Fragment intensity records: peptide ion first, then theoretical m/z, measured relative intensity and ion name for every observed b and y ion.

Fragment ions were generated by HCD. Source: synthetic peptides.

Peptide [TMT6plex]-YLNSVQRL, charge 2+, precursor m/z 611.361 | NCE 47
132.1019 = 0.07 = y1+
288.2030 = 0.12 = y2+
393.2336 = 0.94 = b1+
416.2616 = 0.06 = y3+
506.3176 = 0.56 = b2+
515.3300 = 0.05 = y4+
545.8140 = 0.02 = b7++
620.3605 = 1.00 = b3+
707.3926 = 0.72 = b4+
716.4050 = 0.24 = y6+
806.4610 = 0.12 = b5+
829.4890 = 0.09 = y7+

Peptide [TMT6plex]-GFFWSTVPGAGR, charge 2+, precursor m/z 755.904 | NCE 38
175.1190 = 0.56 = y1+
232.1404 = 0.11 = y2+
287.1917 = 0.59 = b1+
303.1775 = 0.05 = y3+
360.1990 = 0.06 = y4+
434.2601 = 0.72 = b2+
457.2518 = 1.00 = y5+
556.3202 = 0.19 = y6+
581.3285 = 0.74 = b3+
657.3679 = 0.17 = y7+
744.3999 = 0.42 = y8+
767.4078 = 0.30 = b4+
854.4398 = 0.33 = b5+
930.4792 = 0.35 = y9+
955.4875 = 0.49 = b6+
1054.5559 = 0.21 = b7+
1077.5476 = 0.29 = y10+
1224.6160 = 0.06 = y11+
1336.6887 = 0.11 = b11+

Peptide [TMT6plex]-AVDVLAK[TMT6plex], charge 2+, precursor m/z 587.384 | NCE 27
301.2073 = 0.37 = b1+
376.2757 = 0.42 = y1+
400.2757 = 0.34 = b2+
447.3128 = 0.32 = y2+
515.3027 = 1.00 = b3+
560.3969 = 0.36 = y3+
614.3711 = 0.28 = b4+
659.4653 = 0.73 = y4+
727.4551 = 0.22 = b5+
774.4922 = 0.34 = y5+
798.4922 = 0.12 = b6+
873.5607 = 0.20 = y6+

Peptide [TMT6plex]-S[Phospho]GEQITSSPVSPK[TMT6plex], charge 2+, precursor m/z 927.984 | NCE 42
376.2757 = 0.33 = y1+
397.1686 = 0.09 = b1+
473.3285 = 1.00 = y2+
560.3605 = 0.39 = y3+
583.2326 = 0.06 = b3+
659.4290 = 0.02 = y4+
711.2912 = 0.08 = b4+
756.4817 = 0.19 = y5+
824.3752 = 0.03 = b5+
843.5137 = 0.05 = y6+
930.5458 = 0.03 = y7+
1031.5934 = 0.04 = y8+
1144.6775 = 0.01 = y9+